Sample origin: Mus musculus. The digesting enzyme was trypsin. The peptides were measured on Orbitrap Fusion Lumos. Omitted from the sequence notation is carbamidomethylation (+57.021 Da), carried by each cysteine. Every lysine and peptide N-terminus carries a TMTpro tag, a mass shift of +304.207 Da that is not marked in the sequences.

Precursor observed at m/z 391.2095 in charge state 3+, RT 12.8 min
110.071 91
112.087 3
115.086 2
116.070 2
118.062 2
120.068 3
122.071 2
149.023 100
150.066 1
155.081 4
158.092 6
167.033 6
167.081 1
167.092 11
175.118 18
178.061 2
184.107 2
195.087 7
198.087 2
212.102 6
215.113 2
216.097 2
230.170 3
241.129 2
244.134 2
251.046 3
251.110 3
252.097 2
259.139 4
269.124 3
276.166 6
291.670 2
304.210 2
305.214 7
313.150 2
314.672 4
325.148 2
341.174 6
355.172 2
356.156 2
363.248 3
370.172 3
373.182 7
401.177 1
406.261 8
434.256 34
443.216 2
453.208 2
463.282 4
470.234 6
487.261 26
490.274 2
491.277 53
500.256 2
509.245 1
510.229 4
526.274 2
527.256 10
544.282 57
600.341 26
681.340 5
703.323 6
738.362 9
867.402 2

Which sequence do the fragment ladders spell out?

For the precursor at m/z 391.2095 in charge state 3+, the neutral mass is 1170.607 Da.

The y-ion series, read from the C-terminus, with a start of 19.018 (water plus a proton):
y1 175.118: +156.100 = R
y2 276.166: +101.048 = T
y4 487.261: +211.095 = possibly N + P
y5 544.282: +57.021 = G
y6 681.340: +137.058 = H
y7 738.362: +57.022 = G
Going from the last y ion to the whole peptide (MH+): 433.25 = E with the terminal +304.21

Start at 1.007 (a proton) and follow the b series from the N-terminus:
b1 434.256: +433.249 = E with the terminal +304.21
b2 491.277: +57.021 = G

Sequence with mass gaps: EGHG[211.095 Da]TR.

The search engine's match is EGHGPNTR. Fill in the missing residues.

PN accounts for the 211.095 gap (calc. 211.096).
Its calculated mass is 1170.607 Da, and the precursor gives 1170.607.

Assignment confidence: very strong, 99%
What each peak is:
* 175.118 = y1
* 276.166 = y2
* 487.261 = y4
* 244.134 = y4^2
* 544.282 = y5
* 681.340 = y6
* 341.174 = y6^2
* 738.362 = y7
* 434.256 = b1
* 491.277 = b2
* 314.672 = b3^2
* 158.092 = y1-NH3
* 259.139 = y2-NH3
* 373.182 = y3-NH3
* 470.234 = y4-NH3
* 526.274 = y5-H2O
* 527.256 = y5-NH3
* 406.261 = a1
* 463.282 = a2
* 600.341 = a3
* 155.081 = int GP
* 167.092 = int GH-CO
* 184.107 = int PN-CO
* 195.087 = int GH
* 198.087 = int NT-H2O
* 212.102 = int PN
* 216.097 = int NT
* 269.124 = int GPN
* 313.150 = int PNT
* 370.172 = int GPNT
* 110.071 = immonium H
* 112.087 = immonium R-NH3
* 305.214 = tag ion